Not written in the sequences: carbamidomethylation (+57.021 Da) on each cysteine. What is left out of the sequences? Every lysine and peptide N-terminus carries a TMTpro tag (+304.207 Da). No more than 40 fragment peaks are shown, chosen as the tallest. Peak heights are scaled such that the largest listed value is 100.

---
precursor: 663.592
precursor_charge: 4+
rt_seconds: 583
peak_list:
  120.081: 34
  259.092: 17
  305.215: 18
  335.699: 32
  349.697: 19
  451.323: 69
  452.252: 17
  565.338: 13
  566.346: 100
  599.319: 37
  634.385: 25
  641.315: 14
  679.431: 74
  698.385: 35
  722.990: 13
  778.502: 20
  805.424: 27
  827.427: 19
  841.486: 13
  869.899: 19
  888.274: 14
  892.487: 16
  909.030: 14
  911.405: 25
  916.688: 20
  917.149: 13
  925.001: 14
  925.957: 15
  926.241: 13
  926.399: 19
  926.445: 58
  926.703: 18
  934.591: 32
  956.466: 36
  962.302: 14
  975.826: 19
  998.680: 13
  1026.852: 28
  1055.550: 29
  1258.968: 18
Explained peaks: [(451.32, "y1"), (566.35, "y2"), (679.43, "y3"), (778.50, "y4"), (934.59, "y6"), (452.25, "b1"), (599.32, "b2"), (698.39, "b3"), (827.43, "b4"), (956.47, "b5"), (1055.55, "b6"), (634.39, "b3-CH4SO"), (259.09, "int(EE)"), (120.08, "imm F"), (305.22, "whole tag")]
Best match: M[Oxidation]FVEEVSTGQECGVVLDK
Estimated confidence: confident
Lower-ranked matches: none
Modifications: oxidation on M1
Chemical formula: C102[13C]14H189N23[15N]4O38S2
Backbone bonds with an ion: 11 of 17
Neutral mass: 2650.339 Da

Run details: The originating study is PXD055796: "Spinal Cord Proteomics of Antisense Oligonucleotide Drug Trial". Organism(s): Homo sapiens. Conditions of this sample: run type: fraction series; material: spinal cord tissue; extract: high-pH reversed-phase peptide fraction; fraction: 62. The protease here was trypsin. Fragmentation: HCD; instrument: Orbitrap Astral.